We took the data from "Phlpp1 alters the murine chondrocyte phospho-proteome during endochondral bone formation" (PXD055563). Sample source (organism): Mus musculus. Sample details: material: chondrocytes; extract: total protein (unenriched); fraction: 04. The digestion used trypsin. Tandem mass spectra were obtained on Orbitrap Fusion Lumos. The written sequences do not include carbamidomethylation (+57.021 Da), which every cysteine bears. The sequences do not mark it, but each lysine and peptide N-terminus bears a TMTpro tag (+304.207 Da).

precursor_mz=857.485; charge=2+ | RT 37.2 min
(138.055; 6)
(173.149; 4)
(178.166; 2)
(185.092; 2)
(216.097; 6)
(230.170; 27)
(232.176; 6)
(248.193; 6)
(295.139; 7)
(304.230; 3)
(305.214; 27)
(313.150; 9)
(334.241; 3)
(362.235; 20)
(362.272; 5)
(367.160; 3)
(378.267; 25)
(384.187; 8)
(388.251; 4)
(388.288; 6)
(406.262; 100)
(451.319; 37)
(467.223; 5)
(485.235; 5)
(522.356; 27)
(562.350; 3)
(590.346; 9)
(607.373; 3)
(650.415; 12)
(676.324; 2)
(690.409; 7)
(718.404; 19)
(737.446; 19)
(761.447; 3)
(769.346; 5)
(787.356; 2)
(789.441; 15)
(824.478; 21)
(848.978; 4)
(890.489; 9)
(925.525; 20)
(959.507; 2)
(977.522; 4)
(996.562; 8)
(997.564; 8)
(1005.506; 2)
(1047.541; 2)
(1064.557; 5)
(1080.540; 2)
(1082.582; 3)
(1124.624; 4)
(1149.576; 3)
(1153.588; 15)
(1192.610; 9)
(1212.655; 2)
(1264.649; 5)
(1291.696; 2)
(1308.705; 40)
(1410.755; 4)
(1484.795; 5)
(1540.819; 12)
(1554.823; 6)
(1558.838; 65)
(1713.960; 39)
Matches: {"TPSQATSSQAK": "99%"}
Elemental formula: C60[13C]14H126N16[15N]4O25
Calculated mass: 1712.9554 Da
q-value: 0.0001
From protein: Membrane-bound acylglycerophosphatidylinositol O-acyltransferase MBOAT7 (Mboat7, Q8CHK3)
Residues: 457-467
Residues the ladder does not order: P2-S3
Assignments: 406.262 [b1]; 1308.705 [y10]; 1713.960 [parent]; 451.319 [y1]; 305.214 [tag ion]; 522.356 [y2]; 378.267 [a1]; 824.478 [y5]; 925.525 [y6]; 737.446 [y4]; 718.404 [b4]; 789.441 [b5]; 650.415 [y3]; 313.150 [int(PSQ)]; 890.489 [b6]; 590.346 [b3]; 1192.610 [b9]; 384.187 [int(PSQA)]; 997.564 [y7 iso1]; 996.562 [y7]; 690.409 [a4]; 295.139 [int(PSQ-H2O)]; 216.097 [int(SQ)]; 1064.557 [b8]; 485.235 [int(PSQAT)]; 1124.624 [y8]; 977.522 [b7]; 848.978 [parent-NH3^2]; 562.350 [a3]; 761.447 [a5]; 959.507 [b7-H2O]; 185.092 [int(PS)]